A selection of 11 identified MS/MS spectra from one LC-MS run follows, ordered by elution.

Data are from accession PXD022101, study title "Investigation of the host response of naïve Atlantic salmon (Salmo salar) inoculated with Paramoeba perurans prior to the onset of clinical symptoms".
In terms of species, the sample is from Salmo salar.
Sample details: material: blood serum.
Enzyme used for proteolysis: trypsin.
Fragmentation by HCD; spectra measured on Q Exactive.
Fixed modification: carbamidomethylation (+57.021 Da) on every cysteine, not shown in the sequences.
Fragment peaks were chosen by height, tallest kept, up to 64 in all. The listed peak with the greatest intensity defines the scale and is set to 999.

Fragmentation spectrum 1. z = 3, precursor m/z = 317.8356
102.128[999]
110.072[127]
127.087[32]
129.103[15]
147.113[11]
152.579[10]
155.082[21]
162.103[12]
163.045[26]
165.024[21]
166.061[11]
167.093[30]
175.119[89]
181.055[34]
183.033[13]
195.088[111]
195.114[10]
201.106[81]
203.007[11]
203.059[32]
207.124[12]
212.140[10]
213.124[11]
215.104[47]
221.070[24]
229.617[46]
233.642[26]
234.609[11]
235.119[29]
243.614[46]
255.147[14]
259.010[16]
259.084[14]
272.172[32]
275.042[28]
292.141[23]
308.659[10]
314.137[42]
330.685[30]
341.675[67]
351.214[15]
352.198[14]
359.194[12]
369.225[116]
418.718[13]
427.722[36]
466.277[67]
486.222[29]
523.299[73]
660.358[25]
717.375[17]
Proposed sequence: PHGHGPPPR
Est. probability: 90%
Order not fixed by the main ion series: none
Explained peaks:
| m/z | ion |
|---|---|
| 175.119 | y1 +R |
| 272.172 | y2 +P |
| 369.225 | y3 +P |
| 466.277 | y4 +P |
| 233.642 | y4^2 |
| 523.299 | y5 +G |
| 660.358 | y6 +H |
| 330.685 | y6^2 |
| 717.375 | y7 +G |
| 359.194 | y7^2 |
| 427.722 | y8^2 +H |
| 235.119 | b2 +PH |
| 292.141 | b3 +G |
| 215.104 | b4^2 +H |
| 486.222 | b5 +G |
| 243.614 | b5^2 |
| 255.147 | y2-NH3 |
| 351.214 | y3-H2O |
| 352.198 | y3-NH3 |
| 234.609 | b5-H2O^2 |
| 207.124 | a2 |
| 110.072 | Imm-H |

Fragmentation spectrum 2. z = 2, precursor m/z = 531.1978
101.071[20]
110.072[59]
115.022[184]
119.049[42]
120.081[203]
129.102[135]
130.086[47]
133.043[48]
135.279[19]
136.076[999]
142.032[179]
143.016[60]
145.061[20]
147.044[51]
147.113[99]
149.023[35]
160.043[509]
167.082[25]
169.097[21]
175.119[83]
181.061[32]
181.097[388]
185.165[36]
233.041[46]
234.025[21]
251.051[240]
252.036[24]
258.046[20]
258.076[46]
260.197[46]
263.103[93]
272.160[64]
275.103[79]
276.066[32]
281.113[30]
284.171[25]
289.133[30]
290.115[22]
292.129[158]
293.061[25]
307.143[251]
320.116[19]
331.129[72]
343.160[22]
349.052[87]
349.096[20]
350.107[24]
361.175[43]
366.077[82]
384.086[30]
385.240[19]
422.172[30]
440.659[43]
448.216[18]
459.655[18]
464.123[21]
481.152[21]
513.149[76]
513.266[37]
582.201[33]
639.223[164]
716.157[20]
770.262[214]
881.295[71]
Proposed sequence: YQMGCDCK
Est. probability: 99%
Order not fixed by the main ion series: Y1-Q2
Explained peaks:
| m/z | ion |
|---|---|
| 147.113 | y1 +K |
| 307.143 | y2 +C |
| 422.172 | y3 +D |
| 582.201 | y4 +C |
| 639.223 | y5 +G |
| 320.116 | y5^2 |
| 770.262 | y6 +M |
| 292.129 | b2 +YQ |
| 129.102 | y1-H2O |
| 130.086 | y1-NH3 |
| 289.133 | y2-H2O |
| 290.115 | y2-NH3 |
| 881.295 | y7-NH3 |
| 440.659 | y7-H2O^2 |
| 275.103 | b2-NH3 |
| 464.123 | MGCD internal |
| 101.071 | Imm-Q |
| 133.043 | Imm-C(cam) |
| 136.076 | Imm-Y |

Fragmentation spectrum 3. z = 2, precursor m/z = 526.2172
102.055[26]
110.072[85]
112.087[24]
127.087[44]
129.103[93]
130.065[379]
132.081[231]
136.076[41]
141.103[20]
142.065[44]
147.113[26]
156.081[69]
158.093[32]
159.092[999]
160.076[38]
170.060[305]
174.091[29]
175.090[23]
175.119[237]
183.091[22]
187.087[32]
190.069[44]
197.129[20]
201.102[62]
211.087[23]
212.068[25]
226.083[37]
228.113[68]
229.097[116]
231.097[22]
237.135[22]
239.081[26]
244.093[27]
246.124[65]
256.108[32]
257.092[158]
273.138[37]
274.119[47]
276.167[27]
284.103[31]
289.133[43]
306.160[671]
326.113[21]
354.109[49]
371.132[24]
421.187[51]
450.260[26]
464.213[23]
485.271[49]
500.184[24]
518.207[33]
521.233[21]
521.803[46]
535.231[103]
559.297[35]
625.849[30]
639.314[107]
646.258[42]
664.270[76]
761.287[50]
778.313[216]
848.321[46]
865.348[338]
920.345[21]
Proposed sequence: WSNENDMR
Est. probability: 99%
Order not fixed by the main ion series: none
Explained peaks:
| m/z | ion |
|---|---|
| 175.119 | y1 +R |
| 306.160 | y2 +M |
| 421.187 | y3 +D |
| 535.231 | y4 +N |
| 664.270 | y5 +E |
| 778.313 | y6 +N |
| 865.348 | y7 +S |
| 274.119 | b2 +WS |
| 158.093 | y1-NH3 |
| 289.133 | y2-NH3 |
| 518.207 | y4-NH3 |
| 646.258 | y5-H2O |
| 761.287 | y6-NH3 |
| 848.321 | y7-NH3 |
| 256.108 | b2-H2O |
| 371.132 | b3-NH3 |
| 500.184 | b4-NH3 |
| 246.124 | a2 |
| 226.083 | NE-H2O internal |
| 244.093 | NE internal |
| 102.055 | Imm-E |
| 112.087 | Imm-R-NH3 |
| 159.092 | Imm-W |

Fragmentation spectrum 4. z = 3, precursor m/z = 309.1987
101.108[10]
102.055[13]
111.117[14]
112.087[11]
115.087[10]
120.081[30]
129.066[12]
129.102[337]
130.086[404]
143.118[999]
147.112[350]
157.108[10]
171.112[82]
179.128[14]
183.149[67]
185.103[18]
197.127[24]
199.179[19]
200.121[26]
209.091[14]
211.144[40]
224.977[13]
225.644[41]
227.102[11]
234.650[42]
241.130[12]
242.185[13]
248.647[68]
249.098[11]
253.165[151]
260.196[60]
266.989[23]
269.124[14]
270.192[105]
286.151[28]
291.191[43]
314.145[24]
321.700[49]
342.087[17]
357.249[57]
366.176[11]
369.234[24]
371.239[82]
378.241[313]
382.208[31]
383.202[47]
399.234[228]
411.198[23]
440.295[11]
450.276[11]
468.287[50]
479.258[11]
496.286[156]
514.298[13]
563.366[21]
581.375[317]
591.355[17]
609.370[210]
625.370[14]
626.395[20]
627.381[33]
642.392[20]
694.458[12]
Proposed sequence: GLIREPLK
Est. probability: 99%
Order not fixed by the main ion series: G1-L2
Explained peaks:
| m/z | ion |
|---|---|
| 147.112 | y1 +K |
| 260.196 | y2 +L |
| 357.249 | y3 +P |
| 179.128 | y3^2 |
| 642.392 | y5 +RE |
| 321.700 | y5^2 |
| 378.241 | y6^2 +I |
| 171.112 | b2 +GL |
| 440.295 | b4 +IR |
| 129.102 | y1-H2O |
| 130.086 | y1-NH3 |
| 242.185 | y2-H2O |
| 625.370 | y5-NH3 |
| 369.234 | y6-H2O^2 |
| 143.118 | a2 |
| 183.149 | PL-CO internal |
| 209.091 | EP-H2O internal |
| 211.144 | PL internal |
| 227.102 | EP internal |
| 270.192 | IR internal |
| 286.151 | RE internal |
| 383.202 | REP internal |
| 399.234 | IRE internal |
| 496.286 | IREP internal |
| 101.108 | Imm-K |
| 102.055 | Imm-E |
| 112.087 | Imm-R-NH3 |

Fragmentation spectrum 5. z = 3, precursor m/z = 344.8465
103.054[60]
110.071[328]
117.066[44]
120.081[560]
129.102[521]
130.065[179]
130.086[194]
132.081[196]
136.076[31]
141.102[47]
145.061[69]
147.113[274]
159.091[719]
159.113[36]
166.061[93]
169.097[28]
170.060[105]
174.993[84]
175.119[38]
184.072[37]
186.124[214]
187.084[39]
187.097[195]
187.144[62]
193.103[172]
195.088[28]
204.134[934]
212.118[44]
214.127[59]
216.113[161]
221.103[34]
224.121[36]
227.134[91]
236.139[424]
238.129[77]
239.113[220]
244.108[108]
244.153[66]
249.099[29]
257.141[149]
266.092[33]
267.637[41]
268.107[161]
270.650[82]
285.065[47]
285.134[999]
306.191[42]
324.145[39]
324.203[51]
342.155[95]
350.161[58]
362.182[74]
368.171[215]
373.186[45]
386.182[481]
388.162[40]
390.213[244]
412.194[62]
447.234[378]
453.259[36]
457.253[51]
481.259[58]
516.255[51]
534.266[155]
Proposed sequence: FHTLSGWGK
Est. probability: 99%
Order not fixed by the main ion series: F1-H2
Explained peaks:
| m/z | ion |
|---|---|
| 147.113 | y1 +K |
| 204.134 | y2 +G |
| 390.213 | y3 +W |
| 447.234 | y4 +G |
| 224.121 | y4^2 |
| 534.266 | y5 +S |
| 267.637 | y5^2 |
| 285.134 | b2 +FH |
| 386.182 | b3 +T |
| 129.102 | y1-H2O |
| 130.086 | y1-NH3 |
| 186.124 | y2-H2O |
| 373.186 | y3-NH3 |
| 187.097 | y3-NH3^2 |
| 516.255 | y5-H2O |
| 368.171 | b3-H2O |
| 481.259 | b4-H2O |
| 257.141 | a2 |
| 117.066 | SG-CO internal |
| 145.061 | SG internal |
| 216.113 | GW-CO internal |
| 221.103 | HT-H2O internal |
| 239.113 | HT internal |
| 244.108 | GW internal |
| 388.162 | SGWG internal |
| 110.071 | Imm-H |
| 120.081 | Imm-F |
| 159.091 | Imm-W |

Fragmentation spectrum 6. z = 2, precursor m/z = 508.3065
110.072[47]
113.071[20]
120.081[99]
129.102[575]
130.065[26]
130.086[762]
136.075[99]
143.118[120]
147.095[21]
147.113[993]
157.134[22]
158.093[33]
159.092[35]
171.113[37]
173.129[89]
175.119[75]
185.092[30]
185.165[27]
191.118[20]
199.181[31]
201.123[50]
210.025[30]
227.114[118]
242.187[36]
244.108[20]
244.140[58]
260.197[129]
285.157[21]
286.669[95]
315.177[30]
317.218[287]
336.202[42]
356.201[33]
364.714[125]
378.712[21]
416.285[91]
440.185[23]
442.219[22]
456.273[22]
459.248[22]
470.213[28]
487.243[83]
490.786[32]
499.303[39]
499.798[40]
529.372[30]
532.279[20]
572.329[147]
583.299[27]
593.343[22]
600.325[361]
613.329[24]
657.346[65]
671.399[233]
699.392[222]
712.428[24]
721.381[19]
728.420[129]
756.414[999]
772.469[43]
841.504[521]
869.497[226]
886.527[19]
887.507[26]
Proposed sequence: SRGWLVGIK
Est. probability: 99%
Order not fixed by the main ion series: S1-R2, G3-W4
Explained peaks:
| m/z | ion |
|---|---|
| 147.113 | y1 +K |
| 260.197 | y2 +I |
| 317.218 | y3 +G |
| 416.285 | y4 +V |
| 529.372 | y5 +L |
| 772.469 | y7 +GW |
| 244.140 | b2 +SR |
| 487.243 | b4 +GW |
| 600.325 | b5 +L |
| 699.392 | b6 +V |
| 756.414 | b7 +G |
| 378.712 | b7^2 |
| 869.497 | b8 +I |
| 129.102 | y1-H2O |
| 130.086 | y1-NH3 |
| 242.187 | y2-H2O |
| 456.273 | y8-NH3^2 |
| 227.114 | b2-NH3 |
| 470.213 | b4-NH3 |
| 583.299 | b5-NH3 |
| 459.248 | a4 |
| 572.329 | a5 |
| 671.399 | a6 |
| 728.420 | a7 |
| 841.504 | a8 |
| 499.303 | precursor-H2O^2 |
| 499.798 | precursor-NH3^2 |
| 143.118 | GI-CO internal |
| 171.113 | GI internal |
| 244.108 | GW internal |
| 159.092 | Imm-W |

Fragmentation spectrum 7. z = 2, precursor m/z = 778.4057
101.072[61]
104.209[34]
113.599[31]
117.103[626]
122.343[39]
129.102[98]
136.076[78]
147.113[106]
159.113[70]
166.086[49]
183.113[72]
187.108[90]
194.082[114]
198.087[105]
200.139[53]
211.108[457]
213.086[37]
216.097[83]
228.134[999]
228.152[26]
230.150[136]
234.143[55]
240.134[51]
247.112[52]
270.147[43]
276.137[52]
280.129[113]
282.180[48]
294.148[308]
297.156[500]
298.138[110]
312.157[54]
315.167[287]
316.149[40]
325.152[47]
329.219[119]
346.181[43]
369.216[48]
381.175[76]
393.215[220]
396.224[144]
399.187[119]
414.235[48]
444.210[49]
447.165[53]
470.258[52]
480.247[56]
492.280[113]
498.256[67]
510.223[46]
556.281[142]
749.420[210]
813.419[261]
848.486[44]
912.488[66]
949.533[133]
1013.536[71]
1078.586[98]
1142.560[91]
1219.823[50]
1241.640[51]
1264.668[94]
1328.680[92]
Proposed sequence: VQSVETVGSLYVM(+15.99)K
Est. probability: 99%
Order not fixed by the main ion series: V1-Q2, G8-L10
Explained peaks:
| m/z | ion |
|---|---|
| 147.113 | y1 +K |
| 294.148 | y2 +M(+15.99) |
| 393.215 | y3 +V |
| 556.281 | y4 +Y |
| 813.419 | y7 +GSL |
| 912.488 | y8 +V |
| 1013.536 | y9 +T |
| 1241.640 | y11 +VE |
| 1328.680 | y12 +S |
| 228.134 | b2 +VQ |
| 315.167 | b3 +S |
| 414.235 | b4 +V |
| 129.102 | y1-H2O |
| 230.150 | y2-CH4SO |
| 276.137 | y2-H2O |
| 329.219 | y3-CH4SO |
| 492.280 | y4-CH4SO |
| 749.420 | y7-CH4SO |
| 848.486 | y8-CH4SO |
| 949.533 | y9-CH4SO |
| 1078.586 | y10-CH4SO |
| 211.108 | b2-NH3 |
| 297.156 | b3-H2O |
| 298.138 | b3-NH3 |
| 396.224 | b4-H2O |
| 200.139 | a2 |
| 159.113 | SV-CO internal |
| 187.108 | SV internal |
| 198.087 | QS-H2O internal |
| 216.097 | QS internal |
| 247.112 | VM(+15.99) internal |
| 316.149 | SVE internal |
| 444.210 | QSVE internal |
| 101.072 | Imm-Q |
| 136.076 | Imm-Y |

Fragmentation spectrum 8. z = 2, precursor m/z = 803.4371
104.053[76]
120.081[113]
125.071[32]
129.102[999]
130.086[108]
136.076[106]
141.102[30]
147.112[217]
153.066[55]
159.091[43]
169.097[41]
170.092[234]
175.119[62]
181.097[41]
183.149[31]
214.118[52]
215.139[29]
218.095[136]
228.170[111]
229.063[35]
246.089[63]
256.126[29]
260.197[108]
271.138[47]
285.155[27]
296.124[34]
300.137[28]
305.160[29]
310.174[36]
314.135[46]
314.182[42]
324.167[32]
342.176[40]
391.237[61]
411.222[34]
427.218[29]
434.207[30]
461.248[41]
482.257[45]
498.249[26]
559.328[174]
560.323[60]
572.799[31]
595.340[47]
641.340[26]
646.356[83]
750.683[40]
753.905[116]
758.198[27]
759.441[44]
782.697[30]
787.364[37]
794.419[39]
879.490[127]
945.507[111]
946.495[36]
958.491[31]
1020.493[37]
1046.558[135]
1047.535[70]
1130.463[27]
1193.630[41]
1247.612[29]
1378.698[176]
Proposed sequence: VKGGAFTGEISPAMIK
Est. probability: 99%
Order not fixed by the main ion series: G3-A5, G8-E9
Explained peaks:
| m/z | ion |
|---|---|
| 147.112 | y1 +K |
| 260.197 | y2 +I |
| 391.237 | y3 +M |
| 559.328 | y5 +PA |
| 646.356 | y6 +S |
| 759.441 | y7 +I |
| 945.507 | y9 +GE |
| 1046.558 | y10 +T |
| 1193.630 | y11 +F |
| 1378.698 | y14 +GGA |
| 753.905 | y15^2 +K |
| 228.170 | b2 +VK |
| 560.323 | b6 |
| 1047.535 | b11 |
| 572.799 | b12^2 +P |
| 129.102 | y1-H2O |
| 130.086 | y1-NH3 |
| 1247.612 | y12-NH3 |
| 794.419 | precursor-H2O^2 |
| 300.137 | PAM internal |
| 314.182 | KGGA internal |
| 427.218 | EISP internal |
| 104.053 | Imm-M |
| 120.081 | Imm-F |

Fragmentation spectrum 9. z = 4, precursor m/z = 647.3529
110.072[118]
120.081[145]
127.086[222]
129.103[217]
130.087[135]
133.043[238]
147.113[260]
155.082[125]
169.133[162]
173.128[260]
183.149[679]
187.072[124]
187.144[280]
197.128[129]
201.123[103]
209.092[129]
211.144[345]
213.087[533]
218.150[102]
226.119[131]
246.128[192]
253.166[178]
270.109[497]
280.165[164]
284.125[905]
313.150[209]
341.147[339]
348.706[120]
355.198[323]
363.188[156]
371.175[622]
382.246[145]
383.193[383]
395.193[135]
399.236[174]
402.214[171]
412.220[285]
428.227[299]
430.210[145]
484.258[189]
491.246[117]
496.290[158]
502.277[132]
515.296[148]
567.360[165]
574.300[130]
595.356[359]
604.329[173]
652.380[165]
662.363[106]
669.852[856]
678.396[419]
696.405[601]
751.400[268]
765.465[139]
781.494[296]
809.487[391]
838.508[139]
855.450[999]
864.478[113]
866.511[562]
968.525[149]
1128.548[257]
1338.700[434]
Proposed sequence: LREPVTLGPDAVPICLPQQHFAK
Est. probability: 99%
Order not fixed by the main ion series: L1-E3, P9-V12, P13-C15, P17-Q19, H20-F21
Explained peaks:
| m/z | ion |
|---|---|
| 147.113 | y1 +K |
| 218.150 | y2 +A |
| 502.277 | y4 +HF |
| 855.450 | y7 +PQQ |
| 428.227 | y7^2 |
| 968.525 | y8 +L |
| 1338.700 | y11 +PIC |
| 669.852 | y11^2 |
| 574.300 | y15^3 |
| 399.236 | b3 +LRE |
| 496.290 | b4 +P |
| 595.356 | b5 +V |
| 696.405 | b6 +T |
| 348.706 | b6^2 |
| 809.487 | b7 +L |
| 866.511 | b8 +G |
| 129.103 | y1-H2O |
| 130.087 | y1-NH3 |
| 201.123 | y2-NH3 |
| 253.166 | b2-NH3 |
| 127.086 | b2-NH3^2 |
| 678.396 | b6-H2O |
| 567.360 | a5 |
| 781.494 | a7 |
| 155.082 | GP internal |
| 169.133 | PV-CO internal |
| 183.149 | PI-CO internal |
| 187.072 | DA internal |
| 197.128 | PV internal |
| 211.144 | PI internal |
| 213.087 | PD internal |
| 226.119 | PQ internal |
| 270.109 | GPD internal |
| 284.125 | PDA internal |
| 341.147 | GPDA internal |
| 371.175 | PIC internal |
| 383.193 | LGPD internal |
| 484.258 | PICL internal |
| 110.072 | Imm-H |
| 120.081 | Imm-F |
| 133.043 | Imm-C(cam) |

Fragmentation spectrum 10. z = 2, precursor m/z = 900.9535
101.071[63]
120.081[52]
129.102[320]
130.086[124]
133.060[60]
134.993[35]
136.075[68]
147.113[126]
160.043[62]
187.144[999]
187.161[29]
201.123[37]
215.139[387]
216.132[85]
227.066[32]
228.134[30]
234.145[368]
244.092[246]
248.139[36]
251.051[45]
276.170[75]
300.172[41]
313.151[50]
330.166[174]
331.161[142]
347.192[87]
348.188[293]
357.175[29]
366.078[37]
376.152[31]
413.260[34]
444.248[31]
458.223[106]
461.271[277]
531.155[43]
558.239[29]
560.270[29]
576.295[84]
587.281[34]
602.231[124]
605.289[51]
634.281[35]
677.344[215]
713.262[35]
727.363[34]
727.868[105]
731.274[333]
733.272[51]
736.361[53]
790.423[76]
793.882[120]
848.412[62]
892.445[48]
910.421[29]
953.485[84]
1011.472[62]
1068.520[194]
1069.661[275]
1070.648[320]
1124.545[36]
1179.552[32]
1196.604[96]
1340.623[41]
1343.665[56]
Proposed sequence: TIDQFKDYITDLNSK
Est. probability: 99%
Order not fixed by the main ion series: T1-I2
Explained peaks:
| m/z | ion |
|---|---|
| 147.113 | y1 +K |
| 234.145 | y2 +S |
| 348.188 | y3 +N |
| 461.271 | y4 +L |
| 576.295 | y5 +D |
| 677.344 | y6 +T |
| 790.423 | y7 +I |
| 953.485 | y8 +Y |
| 1068.520 | y9 +D |
| 1196.604 | y10 +K |
| 1343.665 | y11 +F |
| 736.361 | y12^2 +Q |
| 793.882 | y13^2 +D |
| 215.139 | b2 +TI |
| 330.166 | b3 +D |
| 458.223 | b4 +Q |
| 605.289 | b5 +F |
| 848.412 | b7 +KD |
| 1011.472 | b8 +Y |
| 1124.545 | b9 +I |
| 1340.623 | b11 +TD |
| 727.363 | b12^2 +L |
| 129.102 | y1-H2O |
| 130.086 | y1-NH3 |
| 216.132 | y2-H2O |
| 331.161 | y3-NH3 |
| 444.248 | y4-NH3 |
| 727.868 | y12-NH3^2 |
| 587.281 | b5-H2O |
| 187.144 | a2 |
| 892.445 | precursor-NH3^2 |
| 228.134 | LN internal |
| 244.092 | DQ internal |
| 276.170 | FK internal |
| 357.175 | IDQ internal |
| 101.071 | Imm-Q |
| 120.081 | Imm-F |
| 136.075 | Imm-Y |

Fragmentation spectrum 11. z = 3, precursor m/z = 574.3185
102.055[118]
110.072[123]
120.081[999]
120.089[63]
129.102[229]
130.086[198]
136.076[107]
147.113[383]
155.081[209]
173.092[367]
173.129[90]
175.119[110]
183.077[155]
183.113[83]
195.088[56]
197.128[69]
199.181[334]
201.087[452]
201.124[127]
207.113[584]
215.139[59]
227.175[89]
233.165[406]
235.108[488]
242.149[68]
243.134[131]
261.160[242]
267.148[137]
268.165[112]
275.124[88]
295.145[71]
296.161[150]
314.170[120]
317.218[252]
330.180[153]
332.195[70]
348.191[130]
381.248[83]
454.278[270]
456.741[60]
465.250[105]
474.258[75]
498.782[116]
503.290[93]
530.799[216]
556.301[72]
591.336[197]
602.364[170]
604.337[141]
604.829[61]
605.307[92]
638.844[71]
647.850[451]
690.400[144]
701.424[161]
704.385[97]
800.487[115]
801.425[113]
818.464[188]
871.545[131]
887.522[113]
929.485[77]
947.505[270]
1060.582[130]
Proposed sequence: EALISFLEQVHHGIK
Est. probability: 99%
Order not fixed by the main ion series: E1-A2, G13-I14
Explained peaks:
| m/z | ion |
|---|---|
| 147.113 | y1 +K |
| 317.218 | y3 +GI |
| 454.278 | y4 +H |
| 591.336 | y5 +H |
| 690.400 | y6 +V |
| 818.464 | y7 +Q |
| 947.505 | y8 +E |
| 474.258 | y8^2 |
| 1060.582 | y9 +L |
| 530.799 | y9^2 |
| 604.337 | y10^2 +F |
| 647.850 | y11^2 +S |
| 704.385 | y12^2 +I |
| 201.087 | b2 +EA |
| 314.170 | b3 +L |
| 129.102 | y1-H2O |
| 130.086 | y1-NH3 |
| 929.485 | y8-H2O |
| 465.250 | y8-H2O^2 |
| 638.844 | y11-H2O^2 |
| 183.077 | b2-H2O |
| 296.161 | b3-H2O |
| 102.055 | a1 |
| 173.092 | a2 |
| 173.129 | IS-CO internal |
| 183.113 | IS-H2O internal |
| 195.088 | HG internal |
| 199.181 | LI-CO internal |
| 201.124 | IS internal |
| 207.113 | SF-CO internal |
| 215.139 | LE-CO internal |
| 227.175 | LI internal |
| 233.165 | FL-CO internal |
| 235.108 | SF internal |
| 243.134 | LE internal |
| 261.160 | FL internal |
| 275.124 | HH internal |
| 330.180 | ISF-H2O internal |
| 348.191 | ISF internal |
| 110.072 | Imm-H |
| 120.081 | Imm-F |